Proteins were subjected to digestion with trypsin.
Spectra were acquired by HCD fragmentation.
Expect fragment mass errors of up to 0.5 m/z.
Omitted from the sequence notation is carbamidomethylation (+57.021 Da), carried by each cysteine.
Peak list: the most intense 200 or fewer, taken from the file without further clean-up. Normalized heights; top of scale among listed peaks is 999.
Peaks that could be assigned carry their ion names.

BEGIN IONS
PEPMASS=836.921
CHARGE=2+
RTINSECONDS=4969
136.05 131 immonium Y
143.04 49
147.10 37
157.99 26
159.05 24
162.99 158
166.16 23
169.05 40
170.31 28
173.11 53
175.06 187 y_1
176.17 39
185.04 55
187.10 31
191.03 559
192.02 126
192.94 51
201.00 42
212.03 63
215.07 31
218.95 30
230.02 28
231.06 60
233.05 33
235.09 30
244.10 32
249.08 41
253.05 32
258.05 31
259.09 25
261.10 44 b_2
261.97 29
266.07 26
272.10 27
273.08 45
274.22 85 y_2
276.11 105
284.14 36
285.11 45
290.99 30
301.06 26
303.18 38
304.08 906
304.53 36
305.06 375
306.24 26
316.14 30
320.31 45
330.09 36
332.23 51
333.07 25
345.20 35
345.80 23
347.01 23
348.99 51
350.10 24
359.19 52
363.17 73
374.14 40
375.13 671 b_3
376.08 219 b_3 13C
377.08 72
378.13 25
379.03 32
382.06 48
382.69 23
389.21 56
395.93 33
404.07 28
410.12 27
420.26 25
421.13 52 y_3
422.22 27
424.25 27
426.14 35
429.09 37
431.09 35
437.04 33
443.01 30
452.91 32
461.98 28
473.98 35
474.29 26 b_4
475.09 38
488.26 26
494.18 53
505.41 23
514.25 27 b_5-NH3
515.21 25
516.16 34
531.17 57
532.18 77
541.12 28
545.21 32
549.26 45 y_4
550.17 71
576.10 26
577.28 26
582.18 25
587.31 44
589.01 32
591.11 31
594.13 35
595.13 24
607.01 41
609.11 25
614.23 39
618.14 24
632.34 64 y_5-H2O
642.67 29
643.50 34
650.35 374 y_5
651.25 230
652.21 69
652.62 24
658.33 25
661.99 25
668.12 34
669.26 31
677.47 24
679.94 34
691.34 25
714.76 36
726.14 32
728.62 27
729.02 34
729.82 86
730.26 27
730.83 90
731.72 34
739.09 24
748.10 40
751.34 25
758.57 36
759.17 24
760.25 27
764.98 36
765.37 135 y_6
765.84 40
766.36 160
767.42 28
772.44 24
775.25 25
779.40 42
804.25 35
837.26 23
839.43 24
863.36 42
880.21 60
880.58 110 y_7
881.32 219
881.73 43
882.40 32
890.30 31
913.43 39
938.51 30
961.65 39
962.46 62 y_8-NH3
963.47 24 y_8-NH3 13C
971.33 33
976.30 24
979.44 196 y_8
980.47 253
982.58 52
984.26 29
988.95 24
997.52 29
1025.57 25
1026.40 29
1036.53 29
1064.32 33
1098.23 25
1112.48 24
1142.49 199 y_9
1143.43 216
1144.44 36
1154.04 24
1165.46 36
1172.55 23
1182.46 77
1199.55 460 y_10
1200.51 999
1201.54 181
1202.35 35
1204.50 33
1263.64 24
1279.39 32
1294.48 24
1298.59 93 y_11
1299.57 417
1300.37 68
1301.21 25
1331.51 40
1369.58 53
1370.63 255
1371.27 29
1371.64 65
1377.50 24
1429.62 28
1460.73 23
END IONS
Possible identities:
* FINVGYVDDTQFVR, probability 0.99
Monoisotopic mass: 1671.8257 Da
Intensity explained: 23%
Cleavages seen: 12 of 13
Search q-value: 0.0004